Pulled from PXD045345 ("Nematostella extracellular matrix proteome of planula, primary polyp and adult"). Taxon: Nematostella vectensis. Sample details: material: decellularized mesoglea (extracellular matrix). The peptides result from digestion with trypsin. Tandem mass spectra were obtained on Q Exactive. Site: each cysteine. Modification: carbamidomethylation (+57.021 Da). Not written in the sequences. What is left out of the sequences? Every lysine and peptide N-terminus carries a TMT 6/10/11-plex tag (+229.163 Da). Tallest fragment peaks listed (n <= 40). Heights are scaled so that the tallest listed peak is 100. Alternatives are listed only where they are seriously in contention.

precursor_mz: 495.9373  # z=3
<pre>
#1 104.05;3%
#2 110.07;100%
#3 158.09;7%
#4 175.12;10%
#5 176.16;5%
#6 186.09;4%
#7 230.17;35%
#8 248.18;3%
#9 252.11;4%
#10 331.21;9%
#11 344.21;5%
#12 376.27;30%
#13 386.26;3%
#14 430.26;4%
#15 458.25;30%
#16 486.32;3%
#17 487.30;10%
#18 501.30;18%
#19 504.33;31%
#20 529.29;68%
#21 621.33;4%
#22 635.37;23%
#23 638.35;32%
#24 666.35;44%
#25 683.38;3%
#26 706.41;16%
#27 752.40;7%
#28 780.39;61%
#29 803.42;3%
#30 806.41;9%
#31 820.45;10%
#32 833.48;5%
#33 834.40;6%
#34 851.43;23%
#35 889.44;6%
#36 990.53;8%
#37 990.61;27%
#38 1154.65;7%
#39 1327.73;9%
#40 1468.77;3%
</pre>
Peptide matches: {"NNAHNAMQK": "confident, 99%"}
Molecular formula: C56[13C]8H106N18[15N]2O18S | Precursor mass error: -1.5 ppm | Intensity explained: 84% | Cleavages seen: 8 of 8 | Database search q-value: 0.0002 | Source protein: RRM domain-containing protein (NEMVEDRAFT_v1g112507, A7SBS2) | Protein's organism: Nematostella vectensis | Stretches of unproven order: none
Ions assigned:
immonium H 110.07
b3 529.29
b5 780.39
b4 666.35
cleaved tag 230.17
a4 638.35
y2 504.33
y1 376.27
b2 458.25
y3 635.37
b6 851.43
a3 501.30
y4 706.41
y2-NH3 487.30
y5 820.45
a5 752.40
internal NA-CO 158.09
b6-NH3 834.40
b1 344.21
internal HN 252.11
internal NA 186.09
a2 430.26
immonium M 104.05
y2-H2O 486.32
y5-NH3 803.42